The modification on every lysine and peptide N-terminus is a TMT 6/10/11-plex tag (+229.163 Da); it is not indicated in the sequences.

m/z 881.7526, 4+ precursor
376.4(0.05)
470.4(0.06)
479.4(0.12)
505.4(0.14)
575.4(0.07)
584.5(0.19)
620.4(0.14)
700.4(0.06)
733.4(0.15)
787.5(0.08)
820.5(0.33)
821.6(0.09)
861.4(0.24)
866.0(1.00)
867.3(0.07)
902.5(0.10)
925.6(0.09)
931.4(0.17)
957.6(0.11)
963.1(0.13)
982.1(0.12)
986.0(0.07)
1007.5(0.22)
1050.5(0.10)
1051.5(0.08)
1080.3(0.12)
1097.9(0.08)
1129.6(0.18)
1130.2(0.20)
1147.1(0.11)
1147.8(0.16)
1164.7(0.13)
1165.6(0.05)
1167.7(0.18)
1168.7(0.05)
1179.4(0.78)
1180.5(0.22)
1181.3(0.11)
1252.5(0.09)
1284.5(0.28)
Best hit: DLIEFGM[Oxidation]IPEFVGRLPVVVPLHSLDEK (99%)
Modifications: oxidation on M7
Monoisotopic mass: 3522.9566 Da
Explained intensity: 60%
Cleavages seen: 13 of 26
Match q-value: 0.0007
Protein: ATP-dependent clpX-like chaperone, mitochondrial (CLPX, O76031)
Peaks accounted for:
376.4(0.05) y1
470.4(0.06) none
479.4(0.12) y6^2+
505.4(0.14) y2
575.4(0.07) none
584.5(0.19) y8^2+
620.4(0.14) y3
700.4(0.06) b4
733.4(0.15) y4
787.5(0.08) y19^3+
820.5(0.33) y5
821.6(0.09) y5 13C
861.4(0.24) none
866.0(1.00) none
867.3(0.07) none
902.5(0.10) b22^3+
925.6(0.09) b14^2+
931.4(0.17) b23^3+
957.6(0.11) y6
963.1(0.13) none
982.1(0.12) b15^2+
986.0(0.07) none
1007.5(0.22) b25^3+
1050.5(0.10) b26^3+
1051.5(0.08) none
1080.3(0.12) b17^2+
1097.9(0.08) none
1129.6(0.18) b18^2+
1130.2(0.20) none
1147.1(0.11) none
1147.8(0.16) none
1164.7(0.13) b8
1165.6(0.05) b8 13C
1167.7(0.18) y8
1168.7(0.05) y8 13C
1179.4(0.78) b19^2+
1180.5(0.22) none
1181.3(0.11) none
1252.5(0.09) none
1284.5(0.28) b21^2+

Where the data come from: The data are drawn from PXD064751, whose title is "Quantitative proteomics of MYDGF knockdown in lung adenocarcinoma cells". Species: Homo sapiens. Protease used: trypsin. Fragmentation by CID; spectra measured on Orbitrap Fusion Lumos. The fragment scans are low resolution (about ±0.5 m/z).